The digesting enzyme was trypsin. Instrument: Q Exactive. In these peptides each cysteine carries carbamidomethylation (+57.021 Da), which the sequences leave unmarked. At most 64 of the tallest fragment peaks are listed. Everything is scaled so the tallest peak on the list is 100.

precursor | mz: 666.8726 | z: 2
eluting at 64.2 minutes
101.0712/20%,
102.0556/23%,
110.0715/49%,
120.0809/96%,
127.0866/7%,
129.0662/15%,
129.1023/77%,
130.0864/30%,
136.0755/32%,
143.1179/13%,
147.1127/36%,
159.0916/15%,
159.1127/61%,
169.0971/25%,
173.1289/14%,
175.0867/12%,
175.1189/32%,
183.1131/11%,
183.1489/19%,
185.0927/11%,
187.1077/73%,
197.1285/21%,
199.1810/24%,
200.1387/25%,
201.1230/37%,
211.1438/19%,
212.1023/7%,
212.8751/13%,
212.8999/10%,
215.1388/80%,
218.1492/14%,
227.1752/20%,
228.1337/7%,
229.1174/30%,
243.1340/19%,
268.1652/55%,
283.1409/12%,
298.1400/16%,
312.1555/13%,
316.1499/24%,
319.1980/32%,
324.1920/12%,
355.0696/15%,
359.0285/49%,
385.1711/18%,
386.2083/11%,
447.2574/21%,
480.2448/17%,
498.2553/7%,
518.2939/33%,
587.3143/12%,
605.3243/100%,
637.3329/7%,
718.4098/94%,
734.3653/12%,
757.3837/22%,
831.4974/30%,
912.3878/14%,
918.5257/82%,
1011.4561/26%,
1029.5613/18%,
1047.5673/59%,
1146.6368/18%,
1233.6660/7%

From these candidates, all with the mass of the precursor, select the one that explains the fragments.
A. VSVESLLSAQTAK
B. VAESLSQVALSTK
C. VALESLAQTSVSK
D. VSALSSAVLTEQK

A, peptide VSVESLLSAQTAK.

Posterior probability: 0.99
Fragment assignments: {"imm. Q": 101.0712, "imm. E": 102.0556, "y1-H2O": 129.1023, "y1-NH3": 130.0864, "y1": 147.1127, "a2": 159.1127, "b2-H2O": 169.0971, "b2": 187.1077, "internal LL-CO": 199.1810, "y2-H2O": 200.1387, "y2-NH3": 201.1230, "y2": 218.1492, "internal LL": 227.1752, "internal VE": 229.1174, "b3-H2O": 268.1652, "internal SVE-H2O": 298.1400, "internal SVE": 316.1499, "y3": 319.1980, "y4": 447.2574, "y5": 518.2939, "y6-H2O": 587.3143, "y6": 605.3243, "y7": 718.4098, "y8": 831.4974, "y9": 918.5257, "y10-H2O": 1029.5613, "y10": 1047.5673, "y11": 1146.6368, "y12": 1233.6660}